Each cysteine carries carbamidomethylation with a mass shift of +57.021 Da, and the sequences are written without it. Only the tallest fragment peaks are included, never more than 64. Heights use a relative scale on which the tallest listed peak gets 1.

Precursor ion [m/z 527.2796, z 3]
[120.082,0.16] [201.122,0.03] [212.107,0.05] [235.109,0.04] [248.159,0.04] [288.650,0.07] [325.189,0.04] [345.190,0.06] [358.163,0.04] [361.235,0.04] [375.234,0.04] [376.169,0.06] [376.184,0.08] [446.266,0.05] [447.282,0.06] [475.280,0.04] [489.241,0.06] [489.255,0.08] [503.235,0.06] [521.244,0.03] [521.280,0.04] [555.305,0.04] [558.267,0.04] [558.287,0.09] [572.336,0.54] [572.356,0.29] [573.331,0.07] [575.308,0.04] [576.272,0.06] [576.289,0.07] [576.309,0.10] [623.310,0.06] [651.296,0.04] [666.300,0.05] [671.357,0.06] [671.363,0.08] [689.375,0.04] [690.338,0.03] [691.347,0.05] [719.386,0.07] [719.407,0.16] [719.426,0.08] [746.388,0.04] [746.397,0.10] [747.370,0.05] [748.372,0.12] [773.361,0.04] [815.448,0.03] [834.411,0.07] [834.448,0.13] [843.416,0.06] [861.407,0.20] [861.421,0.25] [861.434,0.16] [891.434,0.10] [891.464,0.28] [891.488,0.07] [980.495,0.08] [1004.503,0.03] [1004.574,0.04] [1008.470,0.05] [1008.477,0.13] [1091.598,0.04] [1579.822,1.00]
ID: THHISLGDFPNLTK
Confidence in the match: 99%
Modified residues: none | Calculated monoisotopic mass: 1578.8154 Da | Error: +1.0 ppm | Explained intensity: 59% | Cleavages seen: 10 of 13 | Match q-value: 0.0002 | Organism: Fasciola hepatica
Labelled peaks:
| m/z | ion |
|---|---|
| 248.159 | y2 +TK |
| 475.280 | y4 +NL |
| 572.336 | y5 +P |
| 719.407 | y6 +F |
| 834.448 | y7 +D |
| 891.464 | y8 +G |
| 671.363 | y12^2+ |
| 376.169 | b3 +THH |
| 489.255 | b4 +I |
| 576.289 | b5 +S |
| 288.650 | b5^2+ |
| 689.375 | b6 +L |
| 345.190 | b6^2+ |
| 746.397 | b7 +G |
| 861.421 | b8 +D |
| 1008.477 | b9 +F |
| 555.305 | y5-17 |
| 358.163 | b3-18 |
| 558.287 | b5-18 |
| 843.416 | b8-18 |
| 980.495 | a9 |
| 521.280 | parent-18^3+ |
| 1579.822 | parent |
| 201.122 | int. IS |
| 325.189 | int. PNL |
| 120.082 | Imm-F |

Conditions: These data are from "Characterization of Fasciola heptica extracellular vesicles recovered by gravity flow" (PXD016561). Sample: Fasciola hepatica. Recorded for this sample: material: extracellular vesicles from excretory-secretory products; time: adult stage, 5 h culture; extract: gravity flow dialysis isolation. Protease used: trypsin.